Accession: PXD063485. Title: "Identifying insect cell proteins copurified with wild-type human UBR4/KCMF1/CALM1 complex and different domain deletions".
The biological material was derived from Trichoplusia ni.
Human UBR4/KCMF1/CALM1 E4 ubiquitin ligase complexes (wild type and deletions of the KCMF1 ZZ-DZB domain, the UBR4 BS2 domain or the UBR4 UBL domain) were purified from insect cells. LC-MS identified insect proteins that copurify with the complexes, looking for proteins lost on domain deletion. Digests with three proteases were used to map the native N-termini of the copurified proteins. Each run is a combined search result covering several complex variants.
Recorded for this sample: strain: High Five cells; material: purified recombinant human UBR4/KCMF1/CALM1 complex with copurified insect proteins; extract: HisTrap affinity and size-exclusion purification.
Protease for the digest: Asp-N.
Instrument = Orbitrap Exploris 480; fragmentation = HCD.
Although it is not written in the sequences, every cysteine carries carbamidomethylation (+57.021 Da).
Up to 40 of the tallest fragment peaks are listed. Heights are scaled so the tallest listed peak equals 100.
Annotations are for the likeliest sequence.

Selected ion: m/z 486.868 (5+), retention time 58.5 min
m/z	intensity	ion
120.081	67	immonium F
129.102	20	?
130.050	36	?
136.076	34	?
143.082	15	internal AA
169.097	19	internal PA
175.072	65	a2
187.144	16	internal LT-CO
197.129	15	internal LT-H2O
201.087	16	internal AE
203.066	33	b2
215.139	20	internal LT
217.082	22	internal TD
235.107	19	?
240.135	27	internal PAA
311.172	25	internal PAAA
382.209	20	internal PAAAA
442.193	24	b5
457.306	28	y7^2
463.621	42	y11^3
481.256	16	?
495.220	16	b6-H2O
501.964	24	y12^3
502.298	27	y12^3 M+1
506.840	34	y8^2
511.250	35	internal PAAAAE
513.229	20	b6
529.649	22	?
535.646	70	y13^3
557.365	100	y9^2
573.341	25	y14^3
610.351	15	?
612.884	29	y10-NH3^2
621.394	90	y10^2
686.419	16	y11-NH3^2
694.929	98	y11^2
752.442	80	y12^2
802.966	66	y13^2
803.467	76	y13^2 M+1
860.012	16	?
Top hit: DSPAAAAELTDFQTVTKKRKPR
Conf.: 99%
Modified residues: none
Elemental formula: C105H176N32O34
Monoisotopic mass: 2429.3027 Da
Explained intensity: 88%
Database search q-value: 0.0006
Organism: Trichoplusia ni
Measured neutral mass: 2429.304 Da
Specificity: one end was not made by the enzyme
Residues the ladder does not order: D1-S2, P3-A5, A7-E8, T16-R22